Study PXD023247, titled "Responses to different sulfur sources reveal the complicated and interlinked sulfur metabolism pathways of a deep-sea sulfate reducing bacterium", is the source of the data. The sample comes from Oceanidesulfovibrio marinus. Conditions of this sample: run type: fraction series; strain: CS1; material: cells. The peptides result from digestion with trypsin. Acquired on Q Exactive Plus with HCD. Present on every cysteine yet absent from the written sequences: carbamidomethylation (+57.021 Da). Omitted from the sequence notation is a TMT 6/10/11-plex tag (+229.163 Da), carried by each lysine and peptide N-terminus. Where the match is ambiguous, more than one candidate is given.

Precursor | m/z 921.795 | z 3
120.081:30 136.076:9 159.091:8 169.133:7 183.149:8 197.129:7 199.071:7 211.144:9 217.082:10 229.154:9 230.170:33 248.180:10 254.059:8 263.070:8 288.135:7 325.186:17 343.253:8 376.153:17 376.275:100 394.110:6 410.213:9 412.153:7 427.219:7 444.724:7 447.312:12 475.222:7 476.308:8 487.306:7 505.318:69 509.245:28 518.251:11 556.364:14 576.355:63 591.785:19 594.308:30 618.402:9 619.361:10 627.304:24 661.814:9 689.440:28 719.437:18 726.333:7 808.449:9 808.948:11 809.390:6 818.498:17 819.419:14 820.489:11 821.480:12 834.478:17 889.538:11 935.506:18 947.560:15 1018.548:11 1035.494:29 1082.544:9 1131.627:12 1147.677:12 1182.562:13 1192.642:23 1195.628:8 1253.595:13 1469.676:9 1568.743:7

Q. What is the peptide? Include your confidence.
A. GYGSPQSEFASEVLM(ox)DMLAEK 0.99

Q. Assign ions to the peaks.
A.
Imm-F: 120.081
Imm-Y: 136.076
int SE-18: 199.071
int SE: 217.082
whole tag: 230.170
int M(ox)D: 263.070
int LM(ox)D: 376.153
y1: 376.275
int M(ox)DM: 394.110
int VLM(ox)D: 475.222
y2-18: 487.306
y2: 505.318
y3: 576.355
b4: 594.308
y4: 689.440
b6: 819.419
y6: 935.506
y7-64: 1018.548
b8: 1035.494
y7: 1082.544
y8-64: 1131.627
b9: 1182.562
y8: 1195.628
b10: 1253.595
b12: 1469.676
b13: 1568.743

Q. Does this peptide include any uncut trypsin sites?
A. None present.

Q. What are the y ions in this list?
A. y1, y2, y3, y4, y6, y7 and y8.

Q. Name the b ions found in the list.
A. b4, b6, b8, b9, b10, b12 and b13.

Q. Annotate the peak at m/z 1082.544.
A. The peak at m/z 1082.544 comes from y7, that is, the last 7 residues (MDMLAEK), charge 1+.